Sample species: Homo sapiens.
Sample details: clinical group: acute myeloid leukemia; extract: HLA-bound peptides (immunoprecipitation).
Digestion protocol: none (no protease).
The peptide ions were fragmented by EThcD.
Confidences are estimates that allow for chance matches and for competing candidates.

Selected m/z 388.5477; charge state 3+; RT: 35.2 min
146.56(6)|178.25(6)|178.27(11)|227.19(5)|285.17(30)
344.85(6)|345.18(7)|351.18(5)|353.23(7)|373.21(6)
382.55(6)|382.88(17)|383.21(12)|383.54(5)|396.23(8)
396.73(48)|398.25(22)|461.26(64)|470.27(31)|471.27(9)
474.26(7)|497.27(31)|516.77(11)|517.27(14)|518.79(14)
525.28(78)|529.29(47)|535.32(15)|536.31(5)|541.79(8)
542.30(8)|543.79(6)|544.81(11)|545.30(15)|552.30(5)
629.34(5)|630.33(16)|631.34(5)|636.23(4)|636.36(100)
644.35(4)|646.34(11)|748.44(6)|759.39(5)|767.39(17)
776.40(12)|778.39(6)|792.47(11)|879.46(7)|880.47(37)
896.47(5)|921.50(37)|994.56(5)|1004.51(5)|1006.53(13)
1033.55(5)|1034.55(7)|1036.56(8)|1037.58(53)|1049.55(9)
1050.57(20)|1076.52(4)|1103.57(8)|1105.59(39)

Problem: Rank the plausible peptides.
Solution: [Gln->pyro-Glu]-QRIHTREQL [firm]

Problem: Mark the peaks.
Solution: y4 (545.30), z4 (529.29), z5 +T (630.33), z6 +H (767.39), z7 +I (880.47), z8^2 +R (518.79), b8^2 (516.77), c2 +[Gln->pyro-Glu]-QR (285.17), c3 +I (398.25), c5 +HT (636.36), c6 +R (792.47), c6^2 (396.73), c7 +E (921.50), c7^2 (461.26), c8 +Q (1049.55), c8^2 (525.28), y6-H2O^2 (383.21), y7-NH3 (879.46), z5+H (631.34), z8+H (1037.58), a3 (353.23), prec-H2O^3 (382.55), b8^2 13C (517.27)

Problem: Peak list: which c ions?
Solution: c2, c3, c5, c6, c7 and c8.